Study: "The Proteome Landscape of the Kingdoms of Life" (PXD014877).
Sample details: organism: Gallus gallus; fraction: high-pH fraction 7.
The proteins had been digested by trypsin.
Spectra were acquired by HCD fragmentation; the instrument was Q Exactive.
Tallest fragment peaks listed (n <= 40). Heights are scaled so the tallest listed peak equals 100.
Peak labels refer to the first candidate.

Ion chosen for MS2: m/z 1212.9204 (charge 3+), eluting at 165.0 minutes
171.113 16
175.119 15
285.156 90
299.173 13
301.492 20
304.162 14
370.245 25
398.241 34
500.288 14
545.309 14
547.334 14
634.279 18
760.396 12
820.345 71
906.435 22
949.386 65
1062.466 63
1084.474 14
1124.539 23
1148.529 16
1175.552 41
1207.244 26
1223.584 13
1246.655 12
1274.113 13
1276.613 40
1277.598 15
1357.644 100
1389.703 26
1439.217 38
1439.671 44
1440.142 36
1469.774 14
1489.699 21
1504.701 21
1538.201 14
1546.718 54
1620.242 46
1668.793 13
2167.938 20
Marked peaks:
ion	m/z
y1	175.119
y2	304.162
y5	634.279
y7	820.345
y8	949.386
y9	1062.466
y10	1175.552
y11	1276.613
y12	1389.703
y13	1504.701
y19	2167.938
y19++	1084.474
y20++	1148.529
y24++	1357.644
y26++	1489.699
y27++	1546.718
y28++	1620.242
b2	171.113
b3	285.156
b4	398.241
b5	545.309
b7	760.396
b13	1469.774
b20++	1124.539
y27-NH3++	1538.201
b8-NH3	906.435
a4	370.245
p-NH3+++	1207.244
internal ANL	299.173
internal PALHK	547.334
Top hit: VANLFNTYPALHKPDNSSYDLTLLEGESNEER 99%
Chemical formula: C159H242N42O56
Calculated mass: 3635.7380 Da
Error: +0.4 ppm
Matched intensity: 81%
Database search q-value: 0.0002
Taxon: Gallus gallus
Residues whose order the peaks leave open: V1-A2, P9-H12, P14-Y19, G26-E27, S28-E30